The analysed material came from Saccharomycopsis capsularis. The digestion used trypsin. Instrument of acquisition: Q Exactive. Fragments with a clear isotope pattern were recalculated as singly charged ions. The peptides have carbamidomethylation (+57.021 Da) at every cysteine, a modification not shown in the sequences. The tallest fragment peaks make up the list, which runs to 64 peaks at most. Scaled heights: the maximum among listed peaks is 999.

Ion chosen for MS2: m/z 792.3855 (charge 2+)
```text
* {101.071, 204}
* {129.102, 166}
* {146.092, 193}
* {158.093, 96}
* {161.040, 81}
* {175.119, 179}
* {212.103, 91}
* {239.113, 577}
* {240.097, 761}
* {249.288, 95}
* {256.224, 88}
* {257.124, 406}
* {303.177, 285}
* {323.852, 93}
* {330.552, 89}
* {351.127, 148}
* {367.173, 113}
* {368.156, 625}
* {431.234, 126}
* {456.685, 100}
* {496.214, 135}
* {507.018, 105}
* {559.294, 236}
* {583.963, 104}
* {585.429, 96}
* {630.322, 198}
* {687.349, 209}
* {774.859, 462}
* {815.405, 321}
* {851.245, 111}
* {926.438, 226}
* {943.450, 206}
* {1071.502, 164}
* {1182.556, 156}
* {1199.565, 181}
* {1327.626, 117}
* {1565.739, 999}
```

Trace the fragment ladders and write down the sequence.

The 2+ precursor at m/z 792.3855 corresponds to a neutral mass of 1582.756 Da.

Reading from the C-terminal end, the y series starts at water plus a proton (19.018):
y1 175.119: +156.101 = R
y2 303.177: +128.058 = Q
y3 431.234: +128.057 = Q
y4 559.294: +128.060 = Q
y5 687.349: +128.055 = Q
y6 815.405: +128.056 = Q
y(n) 1199.565: +384.160 = a gap, not read here
y(n) 1327.626: +128.061 = Q
Taking the last y ion from MH+ leaves 256.14 = maybe K + Q; order not shown

Partial sequence: [256.14 Da]Q[384.160 Da]QQQQQR.

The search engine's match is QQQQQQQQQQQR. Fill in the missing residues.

The gap of 256.14 is QQ, calculated 256.117.
The gap of 384.160 is QQQ, calculated 384.176.
Its calculated mass is 1582.756 Da, and the precursor gives 1582.756.

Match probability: 99%
Labelled peaks: 101.071 a1 | 158.093 y1-NH3 | 175.119 y1 | 239.113 b2-H2O | 240.097 b2-NH3 | 257.124 b2 | 303.177 y2 | 367.173 b3-H2O | 368.156 b3-NH3 | 431.234 y3 | 496.214 b4-NH3 | 559.294 y4 | 687.349 y5 | 815.405 y6 | 926.438 y7-NH3 | 1182.556 y9-NH3 | 1199.565 y9 | 1327.626 y10